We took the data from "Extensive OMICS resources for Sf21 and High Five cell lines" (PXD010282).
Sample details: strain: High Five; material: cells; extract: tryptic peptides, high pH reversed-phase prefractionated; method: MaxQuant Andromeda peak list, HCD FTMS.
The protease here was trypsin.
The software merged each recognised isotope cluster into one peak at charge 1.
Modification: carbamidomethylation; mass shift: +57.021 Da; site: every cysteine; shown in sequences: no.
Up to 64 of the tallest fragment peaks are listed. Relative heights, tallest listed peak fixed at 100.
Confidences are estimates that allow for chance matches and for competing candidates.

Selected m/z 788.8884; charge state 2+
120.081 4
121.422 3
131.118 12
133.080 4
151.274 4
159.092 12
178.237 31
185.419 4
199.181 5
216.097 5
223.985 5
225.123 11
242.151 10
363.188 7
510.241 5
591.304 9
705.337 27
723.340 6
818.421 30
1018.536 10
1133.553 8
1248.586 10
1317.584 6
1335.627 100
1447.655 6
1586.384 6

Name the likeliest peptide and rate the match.
IQSDDSLLNDLSEK
Match probability: 0.99

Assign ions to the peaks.
1335.627 -> y12, 818.421 -> y7, 705.337 -> y6, 225.123 -> b2-NH3, 242.151 -> b2, 1018.536 -> y9, 1248.586 -> y11, 591.304 -> y5, 1133.553 -> y10, 363.188 -> y3, 1317.584 -> y12-H2O, 723.340 -> y13-H2O++, 216.097 -> internal QS

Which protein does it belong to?
Nesprin-1-like isoform X1 (LOC113497210, A0A7E5VVT2, Trichoplusia ni), residues 5471 to 5484.